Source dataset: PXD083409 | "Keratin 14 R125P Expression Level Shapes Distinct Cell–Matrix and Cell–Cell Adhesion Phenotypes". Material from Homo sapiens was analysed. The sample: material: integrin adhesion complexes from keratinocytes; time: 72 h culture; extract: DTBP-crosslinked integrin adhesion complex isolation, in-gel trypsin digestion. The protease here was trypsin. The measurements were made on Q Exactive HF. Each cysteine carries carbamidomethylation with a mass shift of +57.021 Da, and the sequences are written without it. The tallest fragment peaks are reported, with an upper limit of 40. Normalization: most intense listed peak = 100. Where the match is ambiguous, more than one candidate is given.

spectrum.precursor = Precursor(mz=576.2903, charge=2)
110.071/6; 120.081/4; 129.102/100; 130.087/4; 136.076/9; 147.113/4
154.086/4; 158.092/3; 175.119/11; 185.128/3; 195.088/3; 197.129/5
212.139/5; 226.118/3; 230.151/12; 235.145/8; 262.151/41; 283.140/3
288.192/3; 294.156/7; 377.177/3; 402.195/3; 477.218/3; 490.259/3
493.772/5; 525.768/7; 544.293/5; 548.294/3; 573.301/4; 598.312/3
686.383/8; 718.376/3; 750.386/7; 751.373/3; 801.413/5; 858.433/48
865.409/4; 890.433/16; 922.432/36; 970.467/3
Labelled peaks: y1-NH3 at 158.092 | y1 at 175.119 | b2-H2O at 212.139 | b2 at 230.151 | y2 at 262.151 | y3 at 377.177 | b4 at 402.195 | y4 at 490.259 | y9 2+ at 525.768 | precursor-CH4SO 2+ at 544.293 | y5-CH4SO at 573.301 | y6-CH4SO at 686.383 | y6 at 750.386 | y7-CH4SO at 801.413 | y8-CH4SO at 858.433 | y7 at 865.409 | b8 at 890.433 | y8 at 922.432
Proposed sequence: TKGDLM[Oxidation]IDSR
ID confidence: 0.99
Modified residues: oxidation on M6 | Calculated monoisotopic mass: 1150.5652 Da | Error: +0.7 ppm | Share of listed intensity explained: 54% | Bond coverage: 8 of 9 | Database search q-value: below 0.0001 | Protein match: Carbohydrate sulfotransferase 4 (CHST4, Q8NCG5) | Location: 217-226 | Neutral mass: 1150.566 Da | Stretches of unproven order: L5-M6